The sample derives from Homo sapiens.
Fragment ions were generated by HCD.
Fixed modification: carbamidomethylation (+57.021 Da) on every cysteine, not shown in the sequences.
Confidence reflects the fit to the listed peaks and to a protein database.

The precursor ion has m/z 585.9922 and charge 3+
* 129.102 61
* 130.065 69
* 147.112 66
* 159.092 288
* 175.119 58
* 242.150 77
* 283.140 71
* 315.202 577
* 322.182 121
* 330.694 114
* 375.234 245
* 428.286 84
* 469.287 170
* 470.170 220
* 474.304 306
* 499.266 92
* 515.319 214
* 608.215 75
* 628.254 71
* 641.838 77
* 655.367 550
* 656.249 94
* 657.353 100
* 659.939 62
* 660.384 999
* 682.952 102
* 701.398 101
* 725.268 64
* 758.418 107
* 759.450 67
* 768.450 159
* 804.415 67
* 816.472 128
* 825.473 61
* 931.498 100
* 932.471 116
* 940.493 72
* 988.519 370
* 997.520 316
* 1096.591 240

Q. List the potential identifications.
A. RQLAWIGDGVWVSIR
Confidence: 0.99

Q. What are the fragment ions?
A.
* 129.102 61 ?
* 130.065 69 ?
* 147.112 66 ?
* 159.092 288 W immonium
* 175.119 58 y1
* 242.150 77 int. QL
* 283.140 71 ?
* 315.202 577 ?
* 322.182 121 y5-NH3 2+
* 330.694 114 y5 2+
* 375.234 245 y3
* 428.286 84 ?
* 469.287 170 b4
* 470.170 220 ?
* 474.304 306 y4
* 499.266 92 b9 2+
* 515.319 214 ?
* 608.215 75 ?
* 628.254 71 ?
* 641.838 77 b11 2+
* 655.367 550 b5
* 656.249 94 ?
* 657.353 100 ?
* 659.939 62 ?
* 660.384 999 y5
* 682.952 102 ?
* 701.398 101 ?
* 725.268 64 ?
* 758.418 107 ?
* 759.450 67 y6
* 768.450 159 b6
* 804.415 67 ?
* 816.472 128 y7
* 825.473 61 b7
* 931.498 100 y8
* 932.471 116 ?
* 940.493 72 b8
* 988.519 370 y9
* 997.520 316 b9
* 1096.591 240 b10

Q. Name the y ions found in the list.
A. y1, y3, y4, y5, y6, y7, y8 and y9.

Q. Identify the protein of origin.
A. C-Jun-amino-terminal kinase-interacting protein 3 (MAPK8IP3, Q9UPT6), residues 1092 to 1106.

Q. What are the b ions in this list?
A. b4, b5, b6, b7, b8, b9, b10 and b11.

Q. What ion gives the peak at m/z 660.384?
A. For m/z 660.384, the assignment is y5: the last 5 residues (WVSIR), charge 1+.